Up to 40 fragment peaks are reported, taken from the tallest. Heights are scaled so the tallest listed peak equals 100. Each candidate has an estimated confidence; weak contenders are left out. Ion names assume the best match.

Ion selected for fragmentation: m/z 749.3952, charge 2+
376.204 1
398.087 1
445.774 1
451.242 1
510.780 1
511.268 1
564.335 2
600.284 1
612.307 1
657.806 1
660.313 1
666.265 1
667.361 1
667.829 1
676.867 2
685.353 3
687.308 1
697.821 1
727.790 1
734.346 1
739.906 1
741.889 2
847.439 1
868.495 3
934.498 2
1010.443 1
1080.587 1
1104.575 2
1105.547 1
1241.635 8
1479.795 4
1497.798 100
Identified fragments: 376.204 = b3-H2O, 451.242 = b4, 564.335 = b5, 612.307 = y12-H2O++, 685.353 = y13++, 734.346 = y7, 847.439 = y8, 1104.575 = y11, 1241.635 = y12, 1497.798 = parent
First choice: KQHGISISNDAATR
Confidence: strong
Mods: none | Formula: C61H104N22O22 | Cleavages seen: 7 of 13 | Measured neutral mass: 1496.776 Da

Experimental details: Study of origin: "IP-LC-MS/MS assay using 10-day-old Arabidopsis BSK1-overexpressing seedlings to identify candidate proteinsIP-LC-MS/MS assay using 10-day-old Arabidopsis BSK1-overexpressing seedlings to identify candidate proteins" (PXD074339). organism=Arabidopsis thaliana. Digestion protease: trypsin. MS2 spectra: CID, acquired on timsTOF Pro.